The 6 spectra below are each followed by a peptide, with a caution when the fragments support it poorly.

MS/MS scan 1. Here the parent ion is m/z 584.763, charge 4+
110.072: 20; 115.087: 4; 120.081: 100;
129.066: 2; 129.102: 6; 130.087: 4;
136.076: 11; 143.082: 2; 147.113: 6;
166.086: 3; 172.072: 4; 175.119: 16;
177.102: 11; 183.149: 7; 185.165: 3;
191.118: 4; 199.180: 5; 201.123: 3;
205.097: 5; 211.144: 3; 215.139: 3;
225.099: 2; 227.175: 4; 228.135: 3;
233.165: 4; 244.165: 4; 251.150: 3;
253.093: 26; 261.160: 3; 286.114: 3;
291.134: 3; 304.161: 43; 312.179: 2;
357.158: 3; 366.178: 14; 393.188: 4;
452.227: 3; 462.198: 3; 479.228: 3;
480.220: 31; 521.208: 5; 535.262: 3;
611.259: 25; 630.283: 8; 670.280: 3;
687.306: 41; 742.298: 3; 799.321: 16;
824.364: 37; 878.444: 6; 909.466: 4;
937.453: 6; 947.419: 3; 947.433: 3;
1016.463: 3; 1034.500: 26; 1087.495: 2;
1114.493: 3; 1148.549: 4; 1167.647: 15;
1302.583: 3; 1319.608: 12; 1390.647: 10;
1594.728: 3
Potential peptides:
#1 DHINMMGFAGNNPLHGPNDER: 0.99
Elemental formula: C97H146N32O32S2 | Theoretical neutral mass: 2335.0222 Da | Bonds covered: 16 of 20 | Order taken from the database: D1-H2, G10-N11, P17-D19
Ion assignments: imm. F = 120.081; y2 = 304.161; y6 = 687.306; y7 = 824.364; b4 = 480.220; b2 = 253.093; y9 = 1034.500; b5 = 611.259; imm. H = 110.072; y1 = 175.119; b7 = 799.321; b3 = 366.178; y12 = 1319.608; int. GF-CO = 177.102; y13 = 1390.647; y5 = 630.283; int. PL-CO = 183.149; y8 = 937.453; int. GF = 205.097; int. GN = 172.072; y10 = 1148.549; y15 = 1594.728; int. HI = 251.150; b6 = 742.298; y6-NH3 = 670.280; y12-NH3 = 1302.583; int. GNN = 286.114; int. IN = 228.135; int. PL = 211.144; a4 = 452.227; a2 = 225.099; int. AG = 129.066

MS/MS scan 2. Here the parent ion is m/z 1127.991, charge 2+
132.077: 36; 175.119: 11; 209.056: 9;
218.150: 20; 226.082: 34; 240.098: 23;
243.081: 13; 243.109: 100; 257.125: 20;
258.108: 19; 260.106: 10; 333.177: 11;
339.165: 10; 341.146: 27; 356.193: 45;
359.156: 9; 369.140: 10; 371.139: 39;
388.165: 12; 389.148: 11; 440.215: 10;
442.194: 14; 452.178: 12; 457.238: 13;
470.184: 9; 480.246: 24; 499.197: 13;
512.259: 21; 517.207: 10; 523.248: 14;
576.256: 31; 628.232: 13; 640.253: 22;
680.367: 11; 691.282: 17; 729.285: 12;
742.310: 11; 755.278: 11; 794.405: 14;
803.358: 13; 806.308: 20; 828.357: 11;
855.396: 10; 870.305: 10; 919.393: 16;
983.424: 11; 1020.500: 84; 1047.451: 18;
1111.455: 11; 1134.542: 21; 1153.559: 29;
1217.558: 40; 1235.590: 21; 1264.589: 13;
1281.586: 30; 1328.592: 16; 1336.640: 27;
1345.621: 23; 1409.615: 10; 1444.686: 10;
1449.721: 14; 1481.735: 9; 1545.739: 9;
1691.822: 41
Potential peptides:
#1 EMQQETVQGLQIDDGGGM[+15.9949]M[+15.9949]R: 0.90
Elemental formula: C88H147N27O36S3 | Theoretical neutral mass: 2253.9664 Da | Bonds covered: 8 of 19 | Order taken from the database: E1-Q3, E5-V7, Q8-L10, Q11-I12, G15-M19
Ion assignments: y12-CH4SO = 1217.558; b3-H2O = 371.139; y6-CH4SO = 576.256; y13-CH4SO = 1345.621; y6 = 640.253; y8-CH4SO = 806.308; y10-CH4SO = 1047.451; y7-CH4SO = 691.282; y9-CH4SO = 919.393; b2-H2O = 243.081; b4-H2O = 499.197; b5-H2O = 628.232; b6-H2O = 729.285; b7-H2O = 828.357; b3 = 389.148; y1 = 175.119; y10 = 1111.455; y7 = 755.278; b4 = 517.207; y13 = 1409.615; y8 = 870.305; y14-CH4SO = 1444.686; y15-CH4SO = 1545.739

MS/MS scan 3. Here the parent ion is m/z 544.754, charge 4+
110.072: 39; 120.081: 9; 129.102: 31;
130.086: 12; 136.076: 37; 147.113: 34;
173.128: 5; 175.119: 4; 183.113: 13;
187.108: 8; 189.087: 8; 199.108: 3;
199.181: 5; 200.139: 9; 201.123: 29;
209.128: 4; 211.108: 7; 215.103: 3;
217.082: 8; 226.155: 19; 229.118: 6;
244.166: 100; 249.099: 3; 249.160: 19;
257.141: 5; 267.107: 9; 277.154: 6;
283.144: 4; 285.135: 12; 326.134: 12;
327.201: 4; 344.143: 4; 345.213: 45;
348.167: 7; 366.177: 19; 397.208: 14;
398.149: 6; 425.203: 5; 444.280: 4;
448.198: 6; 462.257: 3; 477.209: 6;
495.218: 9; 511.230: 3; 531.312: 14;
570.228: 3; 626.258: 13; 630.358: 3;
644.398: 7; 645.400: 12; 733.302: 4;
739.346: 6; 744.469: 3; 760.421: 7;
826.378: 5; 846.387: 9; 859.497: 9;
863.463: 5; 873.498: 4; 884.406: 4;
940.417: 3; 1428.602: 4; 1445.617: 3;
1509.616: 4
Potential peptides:
#1 IYFHGNNMNSLM[+15.9949]EHIDPK: 0.45
#2 IYFHGNNM[+15.9949]NSLMEHIDPK: 0.15
Ion assignments under the best match: y2 = 244.166; imm. H = 110.072; imm. Y = 136.076; y1 = 147.113; y1-H2O = 129.102; a2 = 249.160; y2-H2O = 226.155; int. HID = 366.177; y1-NH3 = 130.086; imm. F = 120.081; int. EHID = 495.218; b7 = 846.387; int. YFH = 448.198; b2 = 277.154

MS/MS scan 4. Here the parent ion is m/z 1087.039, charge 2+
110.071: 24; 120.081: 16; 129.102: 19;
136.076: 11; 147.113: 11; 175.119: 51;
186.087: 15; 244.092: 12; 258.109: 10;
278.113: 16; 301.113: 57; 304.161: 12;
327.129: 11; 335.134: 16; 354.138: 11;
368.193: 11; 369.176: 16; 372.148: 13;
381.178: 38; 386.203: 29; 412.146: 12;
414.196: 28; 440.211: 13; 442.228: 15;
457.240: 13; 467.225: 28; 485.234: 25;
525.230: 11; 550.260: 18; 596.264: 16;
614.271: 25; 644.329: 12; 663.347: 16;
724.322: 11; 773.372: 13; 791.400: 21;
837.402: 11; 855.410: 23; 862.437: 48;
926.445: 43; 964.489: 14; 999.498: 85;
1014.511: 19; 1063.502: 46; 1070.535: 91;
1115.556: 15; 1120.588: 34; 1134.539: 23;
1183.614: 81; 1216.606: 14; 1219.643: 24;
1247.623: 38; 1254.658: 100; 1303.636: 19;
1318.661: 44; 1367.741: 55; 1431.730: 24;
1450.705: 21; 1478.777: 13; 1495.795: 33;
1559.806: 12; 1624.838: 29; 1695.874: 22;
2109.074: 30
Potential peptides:
#1 GGADLAEQLALAHAQLM[+15.9949]YER: 0.99
Elemental formula: C93H149N27O31S | Theoretical neutral mass: 2172.0634 Da | Bonds covered: 16 of 19 | Protein: LOW QUALITY PROTEIN: hamartin (LOC118270904, A0A9R0DRW6) | Protein positions: 566-585 | Taxon: Spodoptera frugiperda | Order taken from the database: G1-A3, Q15-L16
Ion assignments: y11-CH4SO = 1254.658; y9-CH4SO = 1070.535; y8-CH4SO = 999.498; y10-CH4SO = 1183.614; b4 = 301.113; y12-CH4SO = 1367.741; y1 = 175.119; y7-CH4SO = 862.437; y8 = 1063.502; b14 = 1318.661; b10 = 926.445; b13 = 1247.623; y13-CH4SO = 1495.795; y14-CH4SO = 1624.838; a5 = 386.203; b5 = 414.196; y3 = 467.225; b7 = 614.271; b6 = 485.234; a13 = 1219.643; imm. H = 110.071; y12 = 1431.730; y9 = 1134.539; b9 = 855.410; y15-CH4SO = 1695.874; y6-CH4SO = 791.400; y4-CH4SO = 550.260; b7-H2O = 596.264; y5-CH4SO = 663.347; int. LAEQ = 442.228; b3 = 186.087; a6 = 457.240; b16 = 1559.806; int. GAD = 244.092; y2 = 304.161; imm. Y = 136.076; b8-H2O = 724.322; b9-H2O = 837.402

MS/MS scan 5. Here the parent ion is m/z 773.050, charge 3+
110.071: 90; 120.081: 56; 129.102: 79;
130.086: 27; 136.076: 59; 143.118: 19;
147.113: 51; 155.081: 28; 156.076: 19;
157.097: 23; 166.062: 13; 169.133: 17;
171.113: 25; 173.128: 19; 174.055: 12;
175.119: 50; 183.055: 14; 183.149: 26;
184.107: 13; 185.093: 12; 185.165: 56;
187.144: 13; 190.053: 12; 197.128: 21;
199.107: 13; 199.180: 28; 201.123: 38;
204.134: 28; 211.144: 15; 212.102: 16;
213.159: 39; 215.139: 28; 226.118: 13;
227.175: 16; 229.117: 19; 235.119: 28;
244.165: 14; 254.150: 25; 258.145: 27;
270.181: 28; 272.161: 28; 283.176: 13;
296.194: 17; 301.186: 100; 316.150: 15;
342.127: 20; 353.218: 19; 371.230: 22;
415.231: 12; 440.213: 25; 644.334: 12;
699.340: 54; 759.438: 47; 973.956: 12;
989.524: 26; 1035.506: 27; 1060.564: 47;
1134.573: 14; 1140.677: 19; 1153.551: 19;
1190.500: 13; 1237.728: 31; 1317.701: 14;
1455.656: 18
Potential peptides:
#1 VGLTPGMMASTHVYDISAANPGK: 0.90
Elemental formula: C100H161N27O32S2 | Theoretical neutral mass: 2316.1242 Da | Bonds covered: 10 of 22 | Order taken from the database: V1-G2, P5-H12, Y14-I16, S17-A19
Ion assignments: y3 = 301.186; imm. H = 110.071; a2 = 129.102; imm. Y = 136.076; y1 = 147.113; y2 = 204.134; b3 = 270.181; int. GLT = 272.161; y10 = 1035.506; y1-NH3 = 130.086; int. GLT-H2O = 254.150; b2 = 157.097; b4 = 371.230; b4-H2O = 353.218; int. DIS = 316.150; y11 = 1134.573; y3-H2O = 283.176; y4 = 415.231; y19++ = 973.956; y7 = 644.334

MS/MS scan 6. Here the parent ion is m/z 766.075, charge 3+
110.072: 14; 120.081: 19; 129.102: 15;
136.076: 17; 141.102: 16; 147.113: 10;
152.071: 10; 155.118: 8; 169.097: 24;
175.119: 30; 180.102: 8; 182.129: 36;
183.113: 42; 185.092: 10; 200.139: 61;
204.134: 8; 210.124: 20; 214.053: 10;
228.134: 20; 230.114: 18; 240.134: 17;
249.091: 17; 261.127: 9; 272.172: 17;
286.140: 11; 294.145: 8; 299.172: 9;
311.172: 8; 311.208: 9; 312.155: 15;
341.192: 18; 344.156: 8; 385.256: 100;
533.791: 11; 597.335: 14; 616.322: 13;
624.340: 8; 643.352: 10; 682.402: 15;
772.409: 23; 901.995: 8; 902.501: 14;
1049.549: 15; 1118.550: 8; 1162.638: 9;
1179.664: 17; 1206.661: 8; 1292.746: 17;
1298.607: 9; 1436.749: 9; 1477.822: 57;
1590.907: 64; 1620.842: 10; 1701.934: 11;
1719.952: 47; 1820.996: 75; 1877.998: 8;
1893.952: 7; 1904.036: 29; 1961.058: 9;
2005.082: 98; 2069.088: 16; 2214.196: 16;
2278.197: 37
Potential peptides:
#1 QVTM[+15.9949]TELNAIIGQQRPDLPR: 0.99
Elemental formula: C97H166N30O32S | Theoretical neutral mass: 2295.2005 Da | Bonds covered: 12 of 19 | Order taken from the database: Q1-V2, T3-M4, N8-A9, G12-R15, P16-D17
Ion assignments: y3 = 385.256; y18-CH4SO = 2005.082; y16 = 1820.996; y14 = 1590.907; a2 = 200.139; y13 = 1477.822; y15 = 1719.952; y1 = 175.119; y17-CH4SO = 1904.036; b2 = 228.134; b2-H2O = 210.124; y10 = 1179.664; y11 = 1292.746; y2 = 272.172; int. TM[+15.9949] = 249.091; y18 = 2069.088; b3-NH3 = 312.155; y9-NH3 = 1049.549; y5 = 597.335; y16-H2O++ isotope = 902.501; y15-H2O = 1701.934; y9++ = 533.791; b18-CH4SO = 1961.058; y5++ = 299.172; y10-NH3 = 1162.638; b3-H2O = 311.172; y16-H2O++ = 901.995; b17-H2O = 1893.952

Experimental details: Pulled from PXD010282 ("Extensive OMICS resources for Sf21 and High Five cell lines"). The study covers Spodoptera frugiperda and Trichoplusia ni. The protein sample was treated with trypsin for digestion. These are deconvoluted peaks, so an ion of higher charge, the precursor included, can appear at its 1+ m/z.